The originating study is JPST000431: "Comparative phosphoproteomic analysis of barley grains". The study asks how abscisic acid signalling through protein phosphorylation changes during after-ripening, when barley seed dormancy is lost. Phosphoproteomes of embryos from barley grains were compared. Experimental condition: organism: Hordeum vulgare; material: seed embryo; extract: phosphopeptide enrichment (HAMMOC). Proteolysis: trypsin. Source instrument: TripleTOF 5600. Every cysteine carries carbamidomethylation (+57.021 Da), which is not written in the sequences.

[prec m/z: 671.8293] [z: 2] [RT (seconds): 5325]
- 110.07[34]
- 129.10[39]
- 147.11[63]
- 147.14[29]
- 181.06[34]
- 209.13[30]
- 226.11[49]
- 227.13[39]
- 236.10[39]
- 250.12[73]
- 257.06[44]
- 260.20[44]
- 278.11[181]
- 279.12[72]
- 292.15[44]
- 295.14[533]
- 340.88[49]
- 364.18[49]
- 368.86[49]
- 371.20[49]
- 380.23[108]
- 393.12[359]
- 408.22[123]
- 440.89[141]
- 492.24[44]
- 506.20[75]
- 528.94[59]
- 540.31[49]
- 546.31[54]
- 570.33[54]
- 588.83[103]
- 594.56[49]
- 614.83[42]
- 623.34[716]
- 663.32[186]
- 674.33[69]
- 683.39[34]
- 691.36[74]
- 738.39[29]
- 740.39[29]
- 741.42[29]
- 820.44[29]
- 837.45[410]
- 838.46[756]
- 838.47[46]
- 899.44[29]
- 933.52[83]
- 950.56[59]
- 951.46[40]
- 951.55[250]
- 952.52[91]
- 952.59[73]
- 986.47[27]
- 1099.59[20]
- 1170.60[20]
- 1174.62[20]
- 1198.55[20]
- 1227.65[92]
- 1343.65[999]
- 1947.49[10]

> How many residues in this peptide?
Peptide length = 12 residues.

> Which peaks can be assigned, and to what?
{"b3-98": 295.14, "y8": 837.45, "b3": 393.12, "parent-17^2": 663.32, "b4-98": 408.22, "y9-17": 933.52, "b4": 506.20, "y1": 147.11, "y9": 950.56, "y2": 260.20, "Imm-H": 110.07, "y6": 683.39, "y7": 740.39, "y8-17": 820.44}

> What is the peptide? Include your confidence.
S[+79.9663]PQLPGHAQSIK
Est. probability: 99%

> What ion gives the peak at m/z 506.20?
m/z 506.20 is due to b4, that is, the first 4 residues (SPQL), charge 1+.